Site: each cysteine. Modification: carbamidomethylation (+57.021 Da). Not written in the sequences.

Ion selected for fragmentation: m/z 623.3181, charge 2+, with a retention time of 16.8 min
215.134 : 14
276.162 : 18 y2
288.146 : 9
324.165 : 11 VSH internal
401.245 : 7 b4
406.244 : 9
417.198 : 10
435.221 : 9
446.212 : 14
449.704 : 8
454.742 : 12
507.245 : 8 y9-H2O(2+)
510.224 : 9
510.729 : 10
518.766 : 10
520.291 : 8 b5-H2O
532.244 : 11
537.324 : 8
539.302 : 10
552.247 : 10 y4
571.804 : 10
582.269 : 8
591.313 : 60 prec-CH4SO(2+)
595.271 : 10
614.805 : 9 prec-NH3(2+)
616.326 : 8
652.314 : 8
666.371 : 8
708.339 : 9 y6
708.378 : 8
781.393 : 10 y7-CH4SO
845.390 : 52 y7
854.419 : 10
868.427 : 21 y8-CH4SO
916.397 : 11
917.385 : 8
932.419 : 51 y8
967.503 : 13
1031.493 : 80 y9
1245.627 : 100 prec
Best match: TLVSHGVM(+15.99)ETR [confident]
PTMs: oxidation on M8 | Precursor mass error: +2.7 ppm | Source protein: MarR-family transcriptional regulator (CCNA_00939, A0A0H3C601) | Observed mass: 1244.622 Da

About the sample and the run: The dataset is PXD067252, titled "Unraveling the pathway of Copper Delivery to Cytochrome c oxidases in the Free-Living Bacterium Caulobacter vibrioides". The sample material stems from Caulobacter vibrioides NA1000. Conditions of this sample: strain: NA1000; material: whole cells. Cleaved with trypsin. Spectra from timsTOF Pro.